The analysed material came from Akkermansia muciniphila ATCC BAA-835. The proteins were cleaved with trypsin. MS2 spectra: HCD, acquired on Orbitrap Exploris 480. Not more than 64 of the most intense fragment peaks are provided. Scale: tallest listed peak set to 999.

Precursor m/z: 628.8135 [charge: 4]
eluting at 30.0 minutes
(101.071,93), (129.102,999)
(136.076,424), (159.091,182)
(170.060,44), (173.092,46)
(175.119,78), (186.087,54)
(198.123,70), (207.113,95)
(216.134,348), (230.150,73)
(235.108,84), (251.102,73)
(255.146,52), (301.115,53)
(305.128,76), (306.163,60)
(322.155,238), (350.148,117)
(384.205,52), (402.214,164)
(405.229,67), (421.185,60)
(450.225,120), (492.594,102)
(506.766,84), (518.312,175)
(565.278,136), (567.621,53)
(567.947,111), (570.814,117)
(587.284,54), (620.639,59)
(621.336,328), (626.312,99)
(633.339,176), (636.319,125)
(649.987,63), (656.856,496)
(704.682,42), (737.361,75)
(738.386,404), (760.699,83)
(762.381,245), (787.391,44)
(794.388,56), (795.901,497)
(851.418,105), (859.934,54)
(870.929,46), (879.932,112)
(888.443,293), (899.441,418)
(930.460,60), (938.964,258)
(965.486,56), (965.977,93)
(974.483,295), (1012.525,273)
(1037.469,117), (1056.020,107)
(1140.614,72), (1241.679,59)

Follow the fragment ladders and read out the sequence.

At charge 4+, a precursor m/z of 628.8135 gives a neutral mass of 2511.225 Da.

From a start of water plus a proton (19.018), the y ions read from the C-terminal end:
y1 175.119: +156.101 = R
y2 306.163: +131.044 = M
y3 405.229: +99.066 = V
y4 518.312: +113.083 = L/I
y5 633.339: +115.027 = D
y6 762.381: +129.042 = E
y7 899.441: +137.060 = H
y8 1012.525: +113.084 = L/I
y9 1140.614: +128.089 = K
Last y -> MH+ (whole peptide): 1371.62 = a stretch of undetermined residues

b series, N-terminal residue first, counted from a proton (1.007):
b2 216.134: +215.127 = a gap, perhaps K + S
b3 402.214: +186.080 = W
b4 565.278: +163.064 = Y
b5 636.319: +71.041 = A
b6 737.361: +101.042 = T
b7 794.388: +57.027 = G
b9 1037.469: +243.081 = a gap, perhaps D + Q, or E + N, or G + W

b 1037.469 plus y 1140.614 differs from the neutral mass plus two protons by 335.16 = a stretch of undetermined residues

The steps fix {215.127}WYATG{243.081}{335.16}KLHEDLVMR, where a mass stands for residues that they leave open. Mass does not tell L from I, so L stands for either.

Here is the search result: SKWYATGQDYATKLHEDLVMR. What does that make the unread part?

215.127: SK, 215.127 by calculation
243.081: QD, 243.086 by calculation
335.16: YAT, 335.148 by calculation
The whole peptide comes to 2511.222 Da, against 2511.225 measured.

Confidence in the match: very strong
What each peak is: imm(Q) (101.071); imm(Y) (136.076); imm(W) (159.091); internal AT (173.092); y1 (175.119); internal GQ (186.087); b2-H2O (198.123); internal YA-CO (207.113); b2 (216.134); internal TK (230.150); internal YA (235.108); internal GQD (301.115); y2 (306.163); internal WY-CO (322.155); internal WY (350.148); b3-H2O (384.205); b3 (402.214); y3 (405.229); internal WYA (421.185); y7++ (450.225); y12+++ (492.594); y8++ (506.766); y4 (518.312); b4 (565.278); y9++ (570.814); y10++ (621.336); y16+++ (626.312); y5 (633.339); b5 (636.319); y17+++ (649.987); y11++ (656.856); b6 (737.361); y12++ (738.386); y6 (762.381); y13-NH3++ (787.391); b7 (794.388); y13++ (795.901); y14-NH3++ (851.418); y14++ (859.934); y15-NH3++ (879.932); y15++ (888.443); y7 (899.441); y16-NH3++ (930.460); y16++ (938.964); y17-H2O++ (965.486); y17-NH3++ (965.977); y17++ (974.483); y8 (1012.525); b9 (1037.469); y18++ (1056.020); y9 (1140.614)